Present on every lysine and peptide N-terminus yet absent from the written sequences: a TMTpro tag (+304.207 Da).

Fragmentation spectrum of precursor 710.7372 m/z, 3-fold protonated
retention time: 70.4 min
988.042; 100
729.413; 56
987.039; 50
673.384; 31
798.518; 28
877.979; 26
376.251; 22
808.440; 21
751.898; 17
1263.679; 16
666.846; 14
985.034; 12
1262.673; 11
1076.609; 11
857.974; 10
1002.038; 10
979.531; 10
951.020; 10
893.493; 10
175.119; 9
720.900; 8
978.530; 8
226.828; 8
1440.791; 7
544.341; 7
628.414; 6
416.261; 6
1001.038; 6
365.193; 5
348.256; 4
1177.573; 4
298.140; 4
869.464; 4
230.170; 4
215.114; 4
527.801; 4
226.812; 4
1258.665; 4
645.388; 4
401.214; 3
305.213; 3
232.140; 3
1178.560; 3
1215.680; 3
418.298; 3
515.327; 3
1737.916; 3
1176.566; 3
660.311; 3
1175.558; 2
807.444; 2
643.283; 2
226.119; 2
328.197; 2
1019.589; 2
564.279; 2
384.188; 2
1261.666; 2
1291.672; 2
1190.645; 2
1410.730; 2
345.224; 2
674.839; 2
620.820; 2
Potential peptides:
1. APAEPQRYDAVLVAIGR (confidence 99%)
Mods: only the fixed ones
Theoretical neutral mass: 2129.1918 Da
Cleavages seen: 11 of 16
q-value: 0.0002
Measured neutral mass: 2129.190 Da
Residues whose order the peaks leave open: P2-A3, P5-R7, Y8-D9, A10-V11
Assignments:
mz,ion
175.119,y1
215.114,y2-NH3
226.119,int. PQ
232.140,y2
298.140,int. PAE
305.213,intact tag
328.197,y3-NH3
345.224,y3
348.256,a1
376.251,b1
416.261,y4
515.327,y5
527.801,b7++
544.341,b3
628.414,y6
645.388,a4
660.311,int. PQRYD
666.846,b9++
673.384,b4
720.900,y13-NH3++
729.413,y13++
751.898,b11++
798.518,y8
808.440,b12++
857.974,b13++
869.464,y16-NH3++
877.979,y16++
893.493,b14++
1076.609,y10
1215.680,y11-NH3
1440.791,y13-NH3
1737.916,y16-NH3

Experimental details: Protease for the digest: trypsin. The peptides were measured on Orbitrap Fusion Lumos.